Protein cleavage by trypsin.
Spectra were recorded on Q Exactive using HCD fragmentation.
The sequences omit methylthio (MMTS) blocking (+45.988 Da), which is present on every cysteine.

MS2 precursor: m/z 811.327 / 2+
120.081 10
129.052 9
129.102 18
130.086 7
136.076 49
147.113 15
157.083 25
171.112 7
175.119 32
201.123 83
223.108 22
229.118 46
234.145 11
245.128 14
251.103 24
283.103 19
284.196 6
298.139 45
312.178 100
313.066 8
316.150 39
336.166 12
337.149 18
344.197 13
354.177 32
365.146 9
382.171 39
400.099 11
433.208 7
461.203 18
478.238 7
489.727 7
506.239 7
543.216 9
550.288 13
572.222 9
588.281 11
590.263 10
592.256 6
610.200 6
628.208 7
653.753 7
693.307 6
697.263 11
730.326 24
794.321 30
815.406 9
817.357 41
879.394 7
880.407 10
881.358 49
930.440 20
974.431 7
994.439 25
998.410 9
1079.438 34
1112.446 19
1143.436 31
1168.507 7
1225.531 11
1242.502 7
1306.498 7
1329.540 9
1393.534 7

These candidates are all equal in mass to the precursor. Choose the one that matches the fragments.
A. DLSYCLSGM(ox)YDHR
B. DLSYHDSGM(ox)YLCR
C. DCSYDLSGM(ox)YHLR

Candidate A.

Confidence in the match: 99%
Ions assigned:
y1 175.119
y2 312.178
y4 590.263
y6 794.321
y7 881.358
y8 994.439
y9 1143.436
y9^2 572.222
y10 1306.498
y10^2 653.753
y11 1393.534
y11^2 697.263
b2 229.118
b3 316.150
b5 628.208
y6-CH4SO 730.326
y7-CH4SO 817.357
y8-CH4SO 930.440
y9-CH4SO 1079.438
y10-CH4SO 1242.502
y11-CH4SO 1329.540
b3-H2O 298.139
b4-H2O 461.203
b5-H2O 610.200
a2 201.123
SY-CO internal 223.108
SY internal 251.103
YC internal 313.066
SYC internal 400.099
imm Y 136.076